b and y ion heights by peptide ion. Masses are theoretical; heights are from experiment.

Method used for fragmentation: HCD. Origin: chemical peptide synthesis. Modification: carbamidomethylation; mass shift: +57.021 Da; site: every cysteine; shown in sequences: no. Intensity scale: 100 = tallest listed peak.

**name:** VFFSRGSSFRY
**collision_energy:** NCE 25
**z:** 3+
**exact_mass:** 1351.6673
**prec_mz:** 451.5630
| m/z | intensidade | atribuição |
| ----- | ----- | ----- |
| 182.08 | 1 | y1 |
| 247.14 | 6 | b2 |
| 391.20 | 1 | b7^2+ |
| 436.72 | 1 | y7^2+ |
| 480.24 | 7 | y8^2+ |
| 481.24 | 1 | b4 |
| 553.77 | 100 | y9^2+ |
| 572.28 | 1 | y4 |
| 627.31 | 65 | y10^2+ |
| 716.34 | 1 | y6 |
$$$$

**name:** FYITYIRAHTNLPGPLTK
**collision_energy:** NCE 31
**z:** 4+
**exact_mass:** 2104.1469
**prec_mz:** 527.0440
| m/z | intensidade | atribuição |
| ----- | ----- | ----- |
| 147.11 | 12 | y1 |
| 248.16 | 11 | y2 |
| 306.69 | 29 | y6^2+ |
| 311.14 | 33 | b2 |
| 361.24 | 1 | y3 |
| 363.23 | 2 | y7^2+ |
| 424.22 | 4 | b3 |
| 458.30 | 8 | y4 |
| 460.91 | 7 | b11^3+ |
| 515.32 | 15 | y5 |
| 527.64 | 13 | y14^3+ |
| 539.31 | 2 | y10^2+ |
| 561.32 | 20 | y15^3+ |
| 582.31 | 2 | b15^3+ |
| 599.01 | 54 | y16^3+ |
| 612.37 | 100 | y6 |
| 652.88 | 4 | y12^2+ |
| 653.37 | 14 | y17^3+ |
| 690.86 | 14 | b11^2+ |
| 709.42 | 9 | y13^2+ |
| 725.46 | 7 | y7 |
| 747.40 | 6 | b12^2+ |
| 790.95 | 23 | y14^2+ |
| 824.44 | 5 | b14^2+ |
| 839.50 | 4 | y8 |
| 841.47 | 47 | y15^2+ |
$$$$

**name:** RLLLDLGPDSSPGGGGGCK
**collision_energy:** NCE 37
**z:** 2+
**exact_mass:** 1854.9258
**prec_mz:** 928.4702
| m/z | intensidade | atribuição |
| ----- | ----- | ----- |
| 147.11 | 30 | y1 |
| 307.14 | 24 | y2 |
| 364.16 | 16 | y3 |
| 421.19 | 18 | y4 |
| 535.23 | 19 | y6 |
| 592.25 | 16 | y7 |
| 611.39 | 100 | b5 |
| 689.30 | 56 | y8 |
| 724.47 | 15 | b6 |
| 781.49 | 18 | b7 |
| 993.57 | 57 | b9 |
| 1167.64 | 21 | b11 |
$$$$

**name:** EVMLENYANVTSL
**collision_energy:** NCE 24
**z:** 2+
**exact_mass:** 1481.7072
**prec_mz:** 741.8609
| m/z | intensidade | atribuição |
| ----- | ----- | ----- |
| 132.10 | 13 | y1 |
| 219.13 | 100 | y2 |
| 229.12 | 32 | b2 |
| 320.18 | 43 | y3 |
| 360.16 | 23 | b3 |
| 419.25 | 5 | y4 |
| 473.24 | 8 | b4 |
| 533.29 | 4 | y5 |
| 602.29 | 15 | b5 |
| 604.33 | 6 | y6 |
| 716.33 | 6 | b6 |
| 767.39 | 5 | y7 |
| 879.39 | 16 | b7 |
| 881.44 | 4 | y8 |
| 950.43 | 17 | b8 |
| 1010.48 | 4 | y9 |
| 1064.47 | 27 | b9 |
| 1123.56 | 3 | y10 |
| 1163.54 | 39 | b10 |
| 1254.60 | 2 | y11 |
| 1264.59 | 10 | b11 |
$$$$

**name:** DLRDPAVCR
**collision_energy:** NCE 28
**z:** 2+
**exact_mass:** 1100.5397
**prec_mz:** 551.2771
| m/z | intensidade | atribuição |
| ----- | ----- | ----- |
| 175.12 | 4 | y1 |
| 229.12 | 2 | b2 |
| 335.15 | 1 | y2 |
| 385.22 | 5 | b3 |
| 437.22 | 2 | y7^2+ |
| 493.76 | 100 | y8^2+ |
| 500.25 | 23 | b4 |
| 602.31 | 30 | y5 |
| 668.34 | 2 | b6 |
| 717.33 | 4 | y6 |
| 767.40 | 4 | b7 |
| 927.44 | 3 | b8 |
$$$$